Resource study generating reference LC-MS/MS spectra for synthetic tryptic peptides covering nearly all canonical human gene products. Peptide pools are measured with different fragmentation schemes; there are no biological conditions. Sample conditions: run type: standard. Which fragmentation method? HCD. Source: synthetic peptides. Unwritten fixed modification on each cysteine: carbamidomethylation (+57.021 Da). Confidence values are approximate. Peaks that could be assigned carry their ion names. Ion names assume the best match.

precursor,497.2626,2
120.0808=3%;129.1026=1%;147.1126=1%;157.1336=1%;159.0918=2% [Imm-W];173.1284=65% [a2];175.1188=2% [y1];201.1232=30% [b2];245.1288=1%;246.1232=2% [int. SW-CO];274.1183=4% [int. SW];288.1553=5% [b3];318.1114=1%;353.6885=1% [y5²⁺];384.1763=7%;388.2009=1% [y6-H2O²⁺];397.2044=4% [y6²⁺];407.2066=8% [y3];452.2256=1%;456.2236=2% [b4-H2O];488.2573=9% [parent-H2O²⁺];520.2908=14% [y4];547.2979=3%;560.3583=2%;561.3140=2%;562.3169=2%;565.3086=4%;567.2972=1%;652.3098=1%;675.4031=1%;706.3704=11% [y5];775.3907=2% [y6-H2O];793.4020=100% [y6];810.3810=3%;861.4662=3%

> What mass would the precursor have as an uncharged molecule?
The neutral mass is 992.511 Da, from (m/z − 1.00728) × 2.

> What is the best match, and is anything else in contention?
TVSWLTMR [very strong, 99%]

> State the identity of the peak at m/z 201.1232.
m/z 201.1232 is due to b2, that is, the first 2 residues (TV), charge 1+.

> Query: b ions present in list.
b2 and b3.